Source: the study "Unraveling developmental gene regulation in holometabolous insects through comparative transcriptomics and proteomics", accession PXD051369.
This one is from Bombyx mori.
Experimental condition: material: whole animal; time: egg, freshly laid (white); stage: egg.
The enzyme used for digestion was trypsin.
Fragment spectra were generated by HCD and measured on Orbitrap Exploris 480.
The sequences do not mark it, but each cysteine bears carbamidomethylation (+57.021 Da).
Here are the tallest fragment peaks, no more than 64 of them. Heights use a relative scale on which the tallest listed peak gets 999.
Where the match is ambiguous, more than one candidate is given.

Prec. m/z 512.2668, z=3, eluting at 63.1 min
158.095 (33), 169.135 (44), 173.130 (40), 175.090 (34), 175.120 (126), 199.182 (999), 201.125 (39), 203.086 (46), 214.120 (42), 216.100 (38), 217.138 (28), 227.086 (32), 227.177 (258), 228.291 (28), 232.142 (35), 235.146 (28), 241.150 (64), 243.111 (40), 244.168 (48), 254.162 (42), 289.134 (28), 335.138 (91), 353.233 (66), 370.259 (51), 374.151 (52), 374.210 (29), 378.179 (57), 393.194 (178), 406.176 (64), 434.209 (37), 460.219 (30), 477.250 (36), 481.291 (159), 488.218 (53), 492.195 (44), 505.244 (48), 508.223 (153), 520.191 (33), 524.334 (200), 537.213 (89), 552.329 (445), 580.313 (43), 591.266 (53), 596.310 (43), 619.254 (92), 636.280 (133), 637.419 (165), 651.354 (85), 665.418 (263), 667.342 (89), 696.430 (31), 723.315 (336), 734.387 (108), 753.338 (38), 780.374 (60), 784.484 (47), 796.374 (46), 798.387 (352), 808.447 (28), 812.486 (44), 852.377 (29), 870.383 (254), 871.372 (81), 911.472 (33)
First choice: RPVQALFSQDSMR
Confidence: 0.99
Other possibilities: none found
Modifications: none | Theoretical neutral mass: 1533.7722 Da | Mass error: +4.1 ppm | Intensity explained: 45% | Cleavages seen: 10 of 12 | Observed mass: 1533.779 Da | Order taken from the database: R1-P2, S11-M12
Peaks accounted for: 158.095 = y1-17 | 175.120 = y1 | 232.142 = b4-18^2+ | 241.150 = b4^2+ | 254.162 = b2 | 289.134 = y2-17 | 353.233 = b3 | 393.194 = y3 | 481.291 = b4 | 508.223 = y4 | 524.334 = a5 | 552.329 = b5 | 619.254 = y5-17 | 636.280 = y5 | 637.419 = a6 | 665.418 = b6 | 723.315 = y6 | 784.484 = a7 | 812.486 = b7 | 852.377 = y7-18 | 870.383 = y7
Probable co-eluting peptide: LIM[Oxidation]AGNYVK, charge 2, m/z 512.78; its peaks: 227.177 = b2 | 580.313 = y5 | 651.354 = y6 | 798.387 = y7 | 911.472 = y8